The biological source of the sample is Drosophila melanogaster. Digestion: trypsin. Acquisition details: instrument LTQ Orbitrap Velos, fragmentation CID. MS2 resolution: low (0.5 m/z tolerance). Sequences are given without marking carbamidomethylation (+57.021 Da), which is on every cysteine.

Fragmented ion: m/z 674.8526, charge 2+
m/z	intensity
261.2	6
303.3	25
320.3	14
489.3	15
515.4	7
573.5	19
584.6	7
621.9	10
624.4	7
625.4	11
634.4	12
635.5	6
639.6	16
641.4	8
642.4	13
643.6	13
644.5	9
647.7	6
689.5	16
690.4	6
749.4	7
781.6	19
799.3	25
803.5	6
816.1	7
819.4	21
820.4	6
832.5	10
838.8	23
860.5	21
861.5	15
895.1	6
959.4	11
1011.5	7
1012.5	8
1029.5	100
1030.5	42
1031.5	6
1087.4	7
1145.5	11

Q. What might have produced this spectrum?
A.
1. YRPISNEVQSR [secure]

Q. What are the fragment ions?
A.
303.3: b2-NH3
320.3: b2
489.3: y4
515.4: y9^2
819.4: y7
820.4: y7 13C
832.5: a7
860.5: b7
861.5: b7 13C
959.4: b8
1011.5: y9-H2O
1012.5: y9-NH3
1029.5: y9
1030.5: y9 13C
1087.4: b9